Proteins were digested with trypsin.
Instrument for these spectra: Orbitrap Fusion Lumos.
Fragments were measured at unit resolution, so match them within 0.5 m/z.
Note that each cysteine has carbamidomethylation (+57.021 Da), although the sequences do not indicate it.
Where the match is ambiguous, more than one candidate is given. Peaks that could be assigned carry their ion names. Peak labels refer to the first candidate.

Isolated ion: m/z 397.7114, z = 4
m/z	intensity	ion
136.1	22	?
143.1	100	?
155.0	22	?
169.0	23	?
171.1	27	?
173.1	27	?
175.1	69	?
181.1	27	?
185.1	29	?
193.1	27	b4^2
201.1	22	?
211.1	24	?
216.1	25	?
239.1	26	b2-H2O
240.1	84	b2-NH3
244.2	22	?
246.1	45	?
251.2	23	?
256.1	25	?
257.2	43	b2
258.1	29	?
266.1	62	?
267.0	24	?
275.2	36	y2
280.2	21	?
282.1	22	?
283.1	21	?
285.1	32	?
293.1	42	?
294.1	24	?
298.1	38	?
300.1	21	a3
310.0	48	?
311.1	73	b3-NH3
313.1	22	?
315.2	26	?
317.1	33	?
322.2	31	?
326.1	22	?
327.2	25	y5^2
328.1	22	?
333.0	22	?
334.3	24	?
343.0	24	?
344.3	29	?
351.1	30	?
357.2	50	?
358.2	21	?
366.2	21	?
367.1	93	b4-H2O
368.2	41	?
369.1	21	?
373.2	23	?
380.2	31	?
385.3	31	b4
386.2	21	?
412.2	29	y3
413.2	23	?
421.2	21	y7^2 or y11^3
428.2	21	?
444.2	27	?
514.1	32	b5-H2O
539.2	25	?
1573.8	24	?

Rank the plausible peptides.
QQAGFSQTSQIHKK
Estimated confidence: firm

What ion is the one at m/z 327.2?
The annotation at m/z 327.2 is y5^2, which stands for the last 5 residues (QIHKK), charge 2+.

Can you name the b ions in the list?
b2 and b4.

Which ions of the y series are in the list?
y2, y3 and y5.